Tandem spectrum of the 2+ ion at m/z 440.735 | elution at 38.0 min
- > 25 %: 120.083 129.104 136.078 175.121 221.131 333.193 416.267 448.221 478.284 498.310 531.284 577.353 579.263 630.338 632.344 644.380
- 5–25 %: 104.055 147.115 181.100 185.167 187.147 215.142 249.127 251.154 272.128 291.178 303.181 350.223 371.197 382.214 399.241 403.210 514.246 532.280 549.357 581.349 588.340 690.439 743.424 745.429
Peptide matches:
- TFTDLAGR - 99%
PTMs: none
Molecular formula: C38H61N11O13
Calculated monoisotopic mass: 879.4450 Da
Bond coverage: 4 of 7
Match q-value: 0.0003
Assignments: Imm-F = 120.083, y_1 = 175.121, a_2 = 221.131, b_2 = 249.127, y_3 = 303.181, y_4-17 = 399.241, y_4 = 416.267, y_6 = 632.344

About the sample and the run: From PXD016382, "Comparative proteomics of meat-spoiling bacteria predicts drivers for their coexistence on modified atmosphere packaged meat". Sample details: material: bacterial cells; medium: meat simulation medium; time: exponential growth phase. Enzymatic digestion was performed using trypsin. MS/MS on Q Exactive HF-X, fragmentation by HCD.